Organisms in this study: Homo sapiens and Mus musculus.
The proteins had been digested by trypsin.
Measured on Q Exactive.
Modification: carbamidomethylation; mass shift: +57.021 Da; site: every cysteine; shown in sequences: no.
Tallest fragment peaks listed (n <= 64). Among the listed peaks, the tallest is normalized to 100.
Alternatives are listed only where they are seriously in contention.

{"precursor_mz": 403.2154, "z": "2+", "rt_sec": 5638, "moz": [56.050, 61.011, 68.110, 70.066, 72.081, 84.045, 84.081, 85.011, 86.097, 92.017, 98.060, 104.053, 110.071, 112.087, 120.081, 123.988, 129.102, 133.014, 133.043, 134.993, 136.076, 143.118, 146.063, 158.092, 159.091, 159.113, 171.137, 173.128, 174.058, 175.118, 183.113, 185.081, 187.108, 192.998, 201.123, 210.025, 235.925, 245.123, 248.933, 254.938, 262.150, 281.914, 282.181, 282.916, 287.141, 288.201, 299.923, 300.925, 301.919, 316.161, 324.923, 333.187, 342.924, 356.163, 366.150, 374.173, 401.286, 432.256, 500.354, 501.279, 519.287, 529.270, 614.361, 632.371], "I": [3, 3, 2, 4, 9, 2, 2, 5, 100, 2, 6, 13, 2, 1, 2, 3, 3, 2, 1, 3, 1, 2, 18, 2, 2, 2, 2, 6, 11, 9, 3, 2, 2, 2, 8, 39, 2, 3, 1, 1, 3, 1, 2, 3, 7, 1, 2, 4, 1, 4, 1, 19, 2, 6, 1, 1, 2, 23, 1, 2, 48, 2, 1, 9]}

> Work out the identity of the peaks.
175.118 (y1 +R); 262.150 (y2 +S); 333.187 (y3 +A); 432.256 (y4 +V); 519.287 (y5 +S); 632.371 (y6 +L); 174.058 (b1 +(ac)-M); 287.141 (b2 +L); 374.173 (b3 +S); 158.092 (y1-NH3); 245.123 (y2-NH3); 316.161 (y3-NH3); 501.279 (y5-H2O); 614.361 (y6-H2O); 356.163 (b3-H2O); 146.063 (a1); 159.113 (int. SV-CO); 173.128 (int. LS-CO); 183.113 (int. LS-H2O); 187.108 (int. SV); 201.123 (int. LS); 72.081 (imm. V); 86.097 (imm. L/I); 104.053 (imm. M); 112.087 (imm. R-NH3)

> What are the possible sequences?
- (ac)-MLSVASR - 0.99

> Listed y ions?
y1, y2, y3, y4, y5 and y6.